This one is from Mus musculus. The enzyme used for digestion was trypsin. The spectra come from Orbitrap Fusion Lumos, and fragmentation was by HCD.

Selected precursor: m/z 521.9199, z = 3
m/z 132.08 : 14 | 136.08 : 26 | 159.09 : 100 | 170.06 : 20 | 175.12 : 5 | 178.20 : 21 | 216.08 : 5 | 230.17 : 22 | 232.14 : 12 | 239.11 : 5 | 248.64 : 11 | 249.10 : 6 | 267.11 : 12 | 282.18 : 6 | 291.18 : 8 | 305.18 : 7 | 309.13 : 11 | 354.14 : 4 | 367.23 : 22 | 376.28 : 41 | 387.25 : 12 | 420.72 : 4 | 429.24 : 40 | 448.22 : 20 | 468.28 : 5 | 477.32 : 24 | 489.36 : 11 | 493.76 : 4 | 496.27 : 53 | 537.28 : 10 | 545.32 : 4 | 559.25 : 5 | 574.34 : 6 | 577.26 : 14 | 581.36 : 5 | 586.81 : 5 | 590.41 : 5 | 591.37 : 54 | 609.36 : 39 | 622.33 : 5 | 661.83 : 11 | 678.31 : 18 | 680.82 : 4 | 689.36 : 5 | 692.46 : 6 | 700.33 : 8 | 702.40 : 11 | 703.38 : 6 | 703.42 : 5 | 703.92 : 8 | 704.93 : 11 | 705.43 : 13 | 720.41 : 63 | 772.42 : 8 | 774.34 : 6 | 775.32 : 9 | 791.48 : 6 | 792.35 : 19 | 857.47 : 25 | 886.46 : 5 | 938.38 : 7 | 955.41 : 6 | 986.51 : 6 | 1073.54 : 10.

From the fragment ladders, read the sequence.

Precursor (3+) at m/z 521.9199: neutral mass 1562.738 Da.

y ions read from the C-terminal end; the starting point is water plus a proton (19.018):
y1 175.12: +156.10 = R
y2 232.14: +57.02 = G
y4 448.22: +216.08 = possibly D + T, or E + S (order not shown)
y5 577.26: +129.04 = E
y6 678.31: +101.05 = T
y7 792.35: +114.04 = N
y8 955.41: +163.06 = Y
Difference between MH+ and the last y ion: 608.34 = unidentified residues

Series: b; read from: N-terminus; start: a proton (1.007):
b1 367.23: +366.22 = H with the terminal +229.16
b2 496.27: +129.04 = E
b3 609.36: +113.09 = L/I
b4 772.42: +163.06 = Y
b5 886.46: +114.04 = N

Combined: [TMT6plex]-HELYNTE<216.08>GR. These steps give only the mass of each gap. Leu and Ile weigh the same, so both are written L.

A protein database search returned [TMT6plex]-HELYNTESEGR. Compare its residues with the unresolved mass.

216.08 Da is SE, whose residues add up to 216.075.
Peptide mass: 1562.753 Da (calculated).

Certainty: 0.90
Peak identities:
  136.08 imm(Y)
  175.12 y1
  230.17 cleaved tag
  232.14 y2
  248.64 b2^2
  305.18 b3^2
  367.23 b1
  448.22 y4
  468.28 a2
  496.27 b2
  559.25 y5-H2O
  577.26 y5
  581.36 a3
  609.36 b3
  678.31 y6
  772.42 b4
  774.34 y7-H2O
  775.32 y7-NH3
  792.35 y7
  886.46 b5
  938.38 y8-NH3
  955.41 y8